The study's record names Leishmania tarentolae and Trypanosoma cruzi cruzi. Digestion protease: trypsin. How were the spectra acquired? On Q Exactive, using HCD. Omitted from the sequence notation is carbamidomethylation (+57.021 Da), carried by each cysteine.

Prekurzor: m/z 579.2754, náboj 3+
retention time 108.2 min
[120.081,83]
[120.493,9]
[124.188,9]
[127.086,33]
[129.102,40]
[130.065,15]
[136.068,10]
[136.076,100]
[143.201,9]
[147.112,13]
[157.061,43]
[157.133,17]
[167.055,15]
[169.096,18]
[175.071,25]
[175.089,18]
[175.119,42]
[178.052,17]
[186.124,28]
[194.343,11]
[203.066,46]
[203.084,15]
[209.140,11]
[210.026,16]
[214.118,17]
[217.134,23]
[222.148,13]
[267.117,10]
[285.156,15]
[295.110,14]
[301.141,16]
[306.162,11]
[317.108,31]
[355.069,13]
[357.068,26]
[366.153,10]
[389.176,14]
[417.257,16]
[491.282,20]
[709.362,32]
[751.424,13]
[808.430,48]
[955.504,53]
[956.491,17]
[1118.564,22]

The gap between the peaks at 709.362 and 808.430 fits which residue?
The observed gap, 99.068, agrees with the residue mass of valine (V), 99.068.

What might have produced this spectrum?
#1 SDNVAMYFVEYKNR - 0.99

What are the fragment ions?
136.076 Y immonium, 120.081 F immonium, 955.504 y7+, 808.430 y6+, 203.066 b2+, 175.119 y1+, 709.362 y5+, 317.108 b3+, 186.124 int(NV-CO), 175.071 a2+, 1118.564 y8+, 175.089 int(AM-CO), 214.118 int(NV), 417.257 y3+, 203.084 int(AM), 285.156 int(NVA), 295.110 int(MY), 267.117 int(MY-CO)

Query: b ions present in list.
b2 and b3.